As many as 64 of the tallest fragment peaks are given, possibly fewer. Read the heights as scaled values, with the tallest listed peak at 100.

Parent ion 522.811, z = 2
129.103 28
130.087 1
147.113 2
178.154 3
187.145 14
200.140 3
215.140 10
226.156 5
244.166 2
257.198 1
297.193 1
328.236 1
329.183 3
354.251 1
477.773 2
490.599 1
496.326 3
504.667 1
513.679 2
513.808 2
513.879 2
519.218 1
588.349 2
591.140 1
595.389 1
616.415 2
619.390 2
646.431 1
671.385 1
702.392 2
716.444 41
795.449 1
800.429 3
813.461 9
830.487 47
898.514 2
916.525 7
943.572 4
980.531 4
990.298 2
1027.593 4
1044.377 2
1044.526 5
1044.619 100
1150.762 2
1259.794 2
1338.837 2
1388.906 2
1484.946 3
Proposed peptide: TLNPSTKRK [almost certain, 99%]
Mods: none | Formula: C44H81N15O14 | Theoretical neutral mass: 1043.6087 Da | Bonds covered: 5 of 8 | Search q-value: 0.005 | Protein: Tyrosine-protein kinase BAZ1B (BAZ1B, Q9UIG0) | Protein's organism: Homo sapiens
Peak annotations:
147.113 → y1
619.390 → y5
716.444 → y6
830.487 → y7
943.572 → y8
215.140 → b2
329.183 → b3
898.514 → b8
129.103 → y1-H2O
130.087 → y1-NH3
813.461 → y7-NH3
187.145 → a2
513.808 → precursor-H2O++
1044.619 → precursor

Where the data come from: Species of origin: Homo sapiens. The sample: strain: ECN90 beta-cell line; material: pancreatic beta cells; treatment: interferon-alpha; fraction: even HPLC fractions pool. A protease was not used on the sample before the peptides were measured. Instrument of acquisition: Q Exactive HF.